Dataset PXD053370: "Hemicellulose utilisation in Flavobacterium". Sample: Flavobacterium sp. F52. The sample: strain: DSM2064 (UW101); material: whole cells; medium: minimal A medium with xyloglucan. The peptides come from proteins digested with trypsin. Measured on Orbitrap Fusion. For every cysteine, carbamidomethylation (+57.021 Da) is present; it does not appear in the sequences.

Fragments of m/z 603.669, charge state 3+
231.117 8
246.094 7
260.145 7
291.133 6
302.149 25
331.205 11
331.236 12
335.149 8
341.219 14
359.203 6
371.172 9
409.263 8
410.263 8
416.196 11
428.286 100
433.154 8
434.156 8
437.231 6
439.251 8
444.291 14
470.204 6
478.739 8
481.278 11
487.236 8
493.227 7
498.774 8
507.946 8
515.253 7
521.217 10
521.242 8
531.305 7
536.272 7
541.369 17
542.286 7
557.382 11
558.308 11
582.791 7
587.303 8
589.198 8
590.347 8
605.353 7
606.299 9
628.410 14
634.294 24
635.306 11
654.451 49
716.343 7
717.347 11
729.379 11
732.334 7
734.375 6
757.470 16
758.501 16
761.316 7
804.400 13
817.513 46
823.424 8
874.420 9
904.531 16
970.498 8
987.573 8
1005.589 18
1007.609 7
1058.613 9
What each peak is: 428.286 (y4), 654.451 (y6), 817.513 (y7), 302.149 (int. MGL), 634.294 (b6), 1005.589 (y9), 541.369 (y5), 341.219 (int. GLVA), 804.400 (b8), 331.236 (y3), 416.196 (int. NMGL), 521.217 (b5), 1058.613 (y10-H2O), 874.420 (b9-NH3), 987.573 (y9-H2O), 409.263 (y7++), 716.343 (b7-NH3)
Peptide: AFNMGLVASTYLLPLAK
Certainty: 99%
Elemental formula: C85H137N19O22S
Calculated monoisotopic mass: 1807.9906 Da
Intensity explained: 48%
Bonds covered: 8 of 16
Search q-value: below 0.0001
Residues the ladder does not order: A1-G5, V7-A8, S9-T10, L15-K17